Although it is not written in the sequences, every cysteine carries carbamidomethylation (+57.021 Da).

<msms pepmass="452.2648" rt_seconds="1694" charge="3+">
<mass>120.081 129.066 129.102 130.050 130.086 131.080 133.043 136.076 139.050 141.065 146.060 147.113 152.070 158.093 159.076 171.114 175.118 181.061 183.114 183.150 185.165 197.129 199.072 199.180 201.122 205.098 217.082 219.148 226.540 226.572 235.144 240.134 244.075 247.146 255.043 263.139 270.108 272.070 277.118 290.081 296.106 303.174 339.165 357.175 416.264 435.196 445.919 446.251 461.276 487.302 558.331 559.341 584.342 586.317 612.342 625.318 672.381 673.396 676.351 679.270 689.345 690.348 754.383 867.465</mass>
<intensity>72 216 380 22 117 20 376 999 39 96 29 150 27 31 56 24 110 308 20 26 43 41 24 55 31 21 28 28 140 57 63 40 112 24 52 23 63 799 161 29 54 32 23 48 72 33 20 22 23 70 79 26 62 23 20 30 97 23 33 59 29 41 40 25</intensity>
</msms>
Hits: {"KVPTSAVNAAIQR": "fairly high, 90%"}
Modifications: none | Elemental formula: C58H103N19O18 | Calculated mass: 1353.7728 Da | Error: -0.2 ppm | Intensity explained: 9% | Bond coverage: 7 of 12 | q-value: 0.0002 | Taxon: Fervidobacterium pennivorans | Neutral mass: 1353.773 Da | Order not shown by the fragments: K1-A6
Ions assigned:
  175.118 y1
  672.381 y6
  558.331 y5
  416.264 y3
  487.302 y4
  584.342 b6
  303.174 y2
  158.093 y1-NH3

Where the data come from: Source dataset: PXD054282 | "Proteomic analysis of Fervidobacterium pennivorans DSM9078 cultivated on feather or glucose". The analysed material came from Fervidobacterium pennivorans DSM 9078. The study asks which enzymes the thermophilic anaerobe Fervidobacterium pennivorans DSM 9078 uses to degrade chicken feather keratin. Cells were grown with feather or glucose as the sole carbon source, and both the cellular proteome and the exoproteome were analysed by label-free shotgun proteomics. Recorded for this sample: strain: DSM 9078; genome: CP003260. Proteins were proteolysed with trypsin. The measurements were made on Orbitrap Exploris 480.